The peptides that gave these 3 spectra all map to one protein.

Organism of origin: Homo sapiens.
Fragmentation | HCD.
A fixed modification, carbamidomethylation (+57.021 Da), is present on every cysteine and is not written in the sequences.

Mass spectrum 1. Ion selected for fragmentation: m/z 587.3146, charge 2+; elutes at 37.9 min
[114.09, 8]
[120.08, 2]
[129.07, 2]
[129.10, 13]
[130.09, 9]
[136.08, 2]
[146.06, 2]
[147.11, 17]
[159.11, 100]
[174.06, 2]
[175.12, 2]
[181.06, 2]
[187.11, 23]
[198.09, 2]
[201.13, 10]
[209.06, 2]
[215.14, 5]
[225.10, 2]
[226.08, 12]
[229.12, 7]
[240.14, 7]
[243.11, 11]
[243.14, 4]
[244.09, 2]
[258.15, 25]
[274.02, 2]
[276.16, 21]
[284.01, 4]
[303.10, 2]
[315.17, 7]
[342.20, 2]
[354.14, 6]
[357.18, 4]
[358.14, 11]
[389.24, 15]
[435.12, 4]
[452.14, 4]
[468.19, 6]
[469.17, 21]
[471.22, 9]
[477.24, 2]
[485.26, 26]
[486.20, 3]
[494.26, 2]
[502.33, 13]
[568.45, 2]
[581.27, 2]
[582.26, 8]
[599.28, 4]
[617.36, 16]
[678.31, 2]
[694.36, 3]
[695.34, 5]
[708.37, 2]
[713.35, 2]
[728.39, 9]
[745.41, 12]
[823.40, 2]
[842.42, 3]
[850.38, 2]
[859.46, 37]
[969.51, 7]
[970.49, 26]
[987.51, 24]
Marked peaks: 147.11 y1, 276.16 y2, 389.24 y3, 502.33 y4, 617.36 y5, 745.41 y6, 859.46 y7, 987.51 y8, 494.26 y8^2, 187.11 b2, 315.17 b3, 129.10 y1-H2O, 130.09 y1-NH3, 258.15 y2-H2O, 728.39 y6-NH3, 969.51 y8-H2O, 970.49 y8-NH3, 485.26 y8-H2O^2, 159.11 a2, 201.13 internal-DL-CO, 215.14 internal-IE-CO, 229.12 internal-DL, 243.11 internal-QN, 243.14 internal-IE, 244.09 internal-QD, 342.20 internal-DLI, 357.18 internal-QDL, 358.14 internal-NQD, 471.22 internal-NQDL, 486.20 internal-QNQD
Matches:
  SVQNQDLIEK [0.99]

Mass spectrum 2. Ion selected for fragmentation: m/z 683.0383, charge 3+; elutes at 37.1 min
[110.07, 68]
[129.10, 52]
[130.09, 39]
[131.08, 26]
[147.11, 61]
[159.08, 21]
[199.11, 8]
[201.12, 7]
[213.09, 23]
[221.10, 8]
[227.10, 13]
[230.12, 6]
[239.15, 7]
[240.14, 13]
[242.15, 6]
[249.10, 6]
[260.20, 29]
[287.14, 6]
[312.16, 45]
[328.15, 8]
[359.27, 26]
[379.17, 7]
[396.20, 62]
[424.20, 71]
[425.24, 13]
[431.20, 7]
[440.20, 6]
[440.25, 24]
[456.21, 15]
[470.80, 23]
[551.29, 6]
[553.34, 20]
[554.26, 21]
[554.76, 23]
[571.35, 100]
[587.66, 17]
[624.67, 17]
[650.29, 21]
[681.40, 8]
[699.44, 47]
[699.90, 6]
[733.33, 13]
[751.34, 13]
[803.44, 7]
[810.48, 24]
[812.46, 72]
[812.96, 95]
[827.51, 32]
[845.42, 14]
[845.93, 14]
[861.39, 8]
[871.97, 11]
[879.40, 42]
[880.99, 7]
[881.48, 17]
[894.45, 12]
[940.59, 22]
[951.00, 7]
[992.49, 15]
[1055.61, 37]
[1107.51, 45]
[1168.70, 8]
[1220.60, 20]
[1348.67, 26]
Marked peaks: 147.11 y1, 260.20 y2, 359.27 y3, 571.35 y5, 699.44 y6, 827.51 y7, 940.59 y8, 470.80 y8^2, 1055.61 y9, 1168.70 y10, 812.46 y14^2, 880.99 y15^2, 587.66 y15^3, 159.08 b2, 287.14 b3, 424.20 b4, 650.29 b6, 751.34 b7, 879.40 b8, 440.20 b8^2, 992.49 b9, 1107.51 b10, 554.26 b10^2, 1220.60 b11, 1348.67 b12, 894.45 b16^2, 951.00 b17^2, 129.10 y1-H2O, 130.09 y1-NH3, 553.34 y5-H2O, 810.48 y7-NH3, 803.44 y14-H2O^2, 871.97 y15-H2O^2, 733.33 b7-H2O, 861.39 b8-H2O, 431.20 b8-H2O^2, 131.08 a2, 396.20 a4, 199.11 internal-PE-CO, 213.09 internal-PD, 227.10 internal-PE, 230.12 internal-TQ, 242.15 internal-QL, 312.16 internal-PDV, 328.15 internal-PET, 425.24 internal-PDVI, 440.25 internal-KPDV, 456.21 internal-PETQ, 110.07 Imm-H, 554.76 b10^2 M+1, 812.96 y14^2 M+1
Matches:
  SAQHPETQLDLQKPDVIK [0.99]

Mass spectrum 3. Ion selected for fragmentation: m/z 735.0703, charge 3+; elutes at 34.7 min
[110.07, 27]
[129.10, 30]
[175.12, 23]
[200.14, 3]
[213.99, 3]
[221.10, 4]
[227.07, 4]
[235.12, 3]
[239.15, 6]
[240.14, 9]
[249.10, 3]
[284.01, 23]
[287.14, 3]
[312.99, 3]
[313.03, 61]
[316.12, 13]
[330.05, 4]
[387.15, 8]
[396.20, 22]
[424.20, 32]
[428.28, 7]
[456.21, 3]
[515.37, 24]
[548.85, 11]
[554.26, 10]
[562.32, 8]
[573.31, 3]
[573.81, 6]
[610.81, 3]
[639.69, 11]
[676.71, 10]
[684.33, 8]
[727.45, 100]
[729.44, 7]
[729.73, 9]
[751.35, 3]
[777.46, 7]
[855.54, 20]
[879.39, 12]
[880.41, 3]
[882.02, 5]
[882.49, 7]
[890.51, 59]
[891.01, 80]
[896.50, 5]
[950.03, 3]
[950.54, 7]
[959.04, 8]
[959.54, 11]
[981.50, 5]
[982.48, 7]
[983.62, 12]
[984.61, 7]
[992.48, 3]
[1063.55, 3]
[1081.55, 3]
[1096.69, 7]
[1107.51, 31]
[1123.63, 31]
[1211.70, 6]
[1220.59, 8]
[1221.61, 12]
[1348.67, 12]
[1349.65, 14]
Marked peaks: 175.12 y1, 515.37 y4, 727.45 y6, 855.54 y7, 428.28 y7^2, 983.62 y8, 1096.69 y9, 548.85 y9^2, 1211.70 y10, 777.46 y13^2, 890.51 y15^2, 959.04 y16^2, 639.69 y16^3, 287.14 b3, 424.20 b4, 751.35 b7, 879.39 b8, 992.48 b9, 1107.51 b10, 554.26 b10^2, 1220.59 b11, 610.81 b11^2, 1348.67 b12, 200.14 y3-NH3^2, 950.03 y16-H2O^2, 950.54 y16-NH3^2, 396.20 a4, 235.12 internal-HP, 456.21 internal-PETQ, 684.33 internal-PETQLD, 110.07 Imm-H, 891.01 y15^2 M+1, 1221.61 b11 M+1
Matches:
  SAQHPETQLDLQKPDVIKR [0.99]

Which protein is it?
Centrosomal protein of 85 kDa (CEP85, Q6P2H3).

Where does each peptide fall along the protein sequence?
SVQNQDLIEK (636-645), SAQHPETQLDLQKPDVIK (710-727), SAQHPETQLDLQKPDVIKR (710-728).

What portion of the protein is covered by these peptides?
In residues: 29 of 762, or 4%.